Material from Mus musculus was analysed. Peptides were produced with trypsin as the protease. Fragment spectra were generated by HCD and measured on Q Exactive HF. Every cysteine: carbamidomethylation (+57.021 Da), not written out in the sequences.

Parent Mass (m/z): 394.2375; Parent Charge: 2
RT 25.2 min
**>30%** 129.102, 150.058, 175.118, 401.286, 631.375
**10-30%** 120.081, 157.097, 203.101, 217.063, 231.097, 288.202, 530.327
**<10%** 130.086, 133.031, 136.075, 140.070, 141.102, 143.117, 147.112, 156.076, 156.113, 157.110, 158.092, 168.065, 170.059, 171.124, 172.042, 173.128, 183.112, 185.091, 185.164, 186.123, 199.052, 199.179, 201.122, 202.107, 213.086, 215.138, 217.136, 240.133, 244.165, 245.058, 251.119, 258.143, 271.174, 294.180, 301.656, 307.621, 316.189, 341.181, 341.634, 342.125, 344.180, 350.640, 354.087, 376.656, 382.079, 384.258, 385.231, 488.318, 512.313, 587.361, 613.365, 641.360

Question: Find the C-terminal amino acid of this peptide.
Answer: R (arginine).

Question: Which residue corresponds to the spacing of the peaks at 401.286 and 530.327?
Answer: Observed difference: 129.041. Matching residue: glutamate (E). Residue mass: 129.043.

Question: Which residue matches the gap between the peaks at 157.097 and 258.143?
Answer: The residue mass of threonine (T) is 101.048, which matches the gap of 101.046.

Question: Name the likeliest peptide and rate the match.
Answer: GVTEILR
Conf.: high, 98%

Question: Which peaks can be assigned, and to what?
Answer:
y1: 175.118
y2: 288.202
y3: 401.286
y4: 530.327
y5: 631.375
y5^2+: 316.189
b2: 157.097
b3: 258.143
y1-18: 157.110
y1-17: 158.092
y2-17: 271.174
y3-17: 384.258
y4-18: 512.313
b3-18: 240.133
a2: 129.102
precursor-18^2+: 385.231
VT-28 internal: 173.128
VT-18 internal: 183.112
VT internal: 201.122
TE-28 internal: 203.101
TE-18 internal: 213.086
TE internal: 231.097
TEI internal: 344.180

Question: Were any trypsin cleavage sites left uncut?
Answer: None were missed.

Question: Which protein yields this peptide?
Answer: Choline transporter-like protein 2 (Slc44a2, Q8BY89), residues 148 to 154.

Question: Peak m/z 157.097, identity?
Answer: The peak at m/z 157.097 is b2: the first 2 residues (GV), charge 1+.

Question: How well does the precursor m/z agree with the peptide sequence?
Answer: The m/z calculates to 394.2373, so the error is +0.6 ppm.